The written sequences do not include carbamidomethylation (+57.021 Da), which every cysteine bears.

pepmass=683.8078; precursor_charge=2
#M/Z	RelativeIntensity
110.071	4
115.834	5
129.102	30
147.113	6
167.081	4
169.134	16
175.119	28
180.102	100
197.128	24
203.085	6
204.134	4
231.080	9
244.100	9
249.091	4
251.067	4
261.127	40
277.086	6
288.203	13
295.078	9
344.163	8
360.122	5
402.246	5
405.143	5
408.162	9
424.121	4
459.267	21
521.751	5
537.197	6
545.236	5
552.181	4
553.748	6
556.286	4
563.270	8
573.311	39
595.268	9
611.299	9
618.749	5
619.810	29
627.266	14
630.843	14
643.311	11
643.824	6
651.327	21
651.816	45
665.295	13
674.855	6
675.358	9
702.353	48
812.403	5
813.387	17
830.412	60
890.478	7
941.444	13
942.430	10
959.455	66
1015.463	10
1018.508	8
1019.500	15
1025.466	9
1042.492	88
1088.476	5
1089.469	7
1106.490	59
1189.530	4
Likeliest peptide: LM(+15.99)M(+15.99)EQENGNLR
Probability correct: 99%
Mods: oxidation on M2 and oxidation on M3; Elemental formula: C53H91N17O21S2; Theoretical neutral mass: 1365.6017 Da; Intensity explained: 60%; Species: Homo sapiens; Precursor neutral mass: 1365.601 Da; Residues whose order the peaks leave open: none
Assignments: 175.119 y1, 288.203 y2, 402.246 y3, 459.267 y4, 573.311 y5, 702.353 y6, 830.412 y7, 959.455 y8, 1106.490 y9, 553.748 y9^2+, 627.266 y10^2+, 261.127 b2, 408.162 b3, 556.286 y5-NH3, 812.403 y7-H2O, 813.387 y7-NH3, 941.444 y8-H2O, 942.430 y8-NH3, 1042.492 y9-CH4SO, 1088.476 y9-H2O, 1089.469 y9-NH3, 521.751 y9-CH4SO^2+, 545.236 y9-NH3^2+, 1189.530 y10-CH4SO, 595.268 y10-CH4SO^2+, 618.749 y10-NH3^2+, 197.128 b2-CH4SO, 344.163 b3-CH4SO, 249.091 internal-M(+15.99)E-CO, 277.086 internal-M(+15.99)E, 295.078 internal-M(+15.99)M(+15.99), 405.143 internal-M(+15.99)EQ, 424.121 internal-M(+15.99)M(+15.99)E, 552.181 internal-M(+15.99)M(+15.99)EQ

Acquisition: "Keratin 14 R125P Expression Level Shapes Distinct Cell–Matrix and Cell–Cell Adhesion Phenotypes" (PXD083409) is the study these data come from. Sample species: Homo sapiens. Experimental condition: material: integrin adhesion complexes from keratinocytes; time: 72 h culture; extract: DTBP-crosslinked integrin adhesion complex isolation, in-gel trypsin digestion. For digestion, trypsin was used. Instrument: Q Exactive HF.